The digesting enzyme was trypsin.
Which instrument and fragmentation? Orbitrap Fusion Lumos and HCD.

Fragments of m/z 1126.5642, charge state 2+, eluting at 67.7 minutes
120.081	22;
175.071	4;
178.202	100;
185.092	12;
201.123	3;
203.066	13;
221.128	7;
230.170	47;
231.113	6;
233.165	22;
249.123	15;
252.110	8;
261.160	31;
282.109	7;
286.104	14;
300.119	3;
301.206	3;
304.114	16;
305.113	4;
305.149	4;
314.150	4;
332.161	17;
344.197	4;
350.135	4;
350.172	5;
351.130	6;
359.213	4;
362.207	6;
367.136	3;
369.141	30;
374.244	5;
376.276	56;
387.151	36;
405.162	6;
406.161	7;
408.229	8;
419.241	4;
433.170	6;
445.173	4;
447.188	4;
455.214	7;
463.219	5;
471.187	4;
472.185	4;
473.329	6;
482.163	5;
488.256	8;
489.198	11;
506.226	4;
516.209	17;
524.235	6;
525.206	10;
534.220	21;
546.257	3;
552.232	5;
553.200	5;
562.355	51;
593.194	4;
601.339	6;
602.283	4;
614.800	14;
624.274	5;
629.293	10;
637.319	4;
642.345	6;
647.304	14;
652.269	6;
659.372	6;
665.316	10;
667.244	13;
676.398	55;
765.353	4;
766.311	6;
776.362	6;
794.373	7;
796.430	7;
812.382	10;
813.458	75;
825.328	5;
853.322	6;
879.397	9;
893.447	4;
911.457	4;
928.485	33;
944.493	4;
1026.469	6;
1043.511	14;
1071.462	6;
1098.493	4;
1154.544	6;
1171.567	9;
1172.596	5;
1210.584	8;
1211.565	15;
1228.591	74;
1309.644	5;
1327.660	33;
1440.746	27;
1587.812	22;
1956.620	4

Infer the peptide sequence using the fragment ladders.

The precursor's neutral mass is 2251.114 Da, given m/z 1126.5642 and charge 2+.

For the y series, read from the C-terminus and start from water plus a proton (19.018):
y1 376.276: +357.258 = K(+229.16)
y2 562.355: +186.079 = W
y3 676.398: +114.043 = N
y4 813.458: +137.060 = H
y5 928.485: +115.027 = D
y6 1043.511: +115.026 = D
y7 1171.567: +128.056 = Q
y8 1228.591: +57.024 = G
y9 1327.660: +99.069 = V
y10 1440.746: +113.086 = L/I
y11 1587.812: +147.066 = F
Difference between MH+ and the last y ion: 664.31 = an unassigned stretch

b fragments, read from the N-terminus, starting with one proton (1.007):
b2 203.066: +202.059 = possibly A + M, or D + S (order not shown)
b3 304.114: +101.048 = T
b4 405.162: +101.048 = T
b5 552.232: +147.070 = F
b6 665.316: +113.084 = L/I
b7 812.382: +147.066 = F

Reading, N- to C-terminus: [202.059 Da]TTFLFLVGQDDHNWK(+229.16) (unresolved stretches are given as masses). I and L are not distinguished.

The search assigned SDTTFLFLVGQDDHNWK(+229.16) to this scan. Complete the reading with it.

202.059 = SD (calculated 202.059)
Total: 2251.111 Da calculated, 2251.114 Da from the precursor.

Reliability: confident
Peak assignments: imm. F at 120.08, a2 at 175.07, b2 at 203.07, int TF-CO at 221.13, intact tag at 230.17, int TF-H2O at 231.11, int FL-CO at 233.17, int TF at 249.12, int HN at 252.11, int FL at 261.16, b3-H2O at 286.10, b3 at 304.11, int TTF-H2O at 332.16, int TFL-H2O at 344.20, int TTF at 350.17, int TFL at 362.21, int DHN at 367.14, int LFL at 374.24, y1 at 376.28, b4-H2O at 387.15, b4 at 405.16, int FLF at 408.23, int DDHN at 482.16, a5 at 524.24, b5-H2O at 534.22, b5 at 552.23, y2 at 562.36, y8^2 at 614.80, a6 at 637.32, b6-H2O at 647.30, y3-NH3 at 659.37, b6 at 665.32, y3 at 676.40, b7-H2O at 794.37, y4-NH3 at 796.43, b7 at 812.38, y4 at 813.46, y5-NH3 at 911.46, y5 at 928.49, y6 at 1043.51, y7-NH3 at 1154.54, y7 at 1171.57, y8-H2O at 1210.58, y8-NH3 at 1211.57, y8 at 1228.59, y9-H2O at 1309.64, y9 at 1327.66, y10 at 1440.75, y11 at 1587.81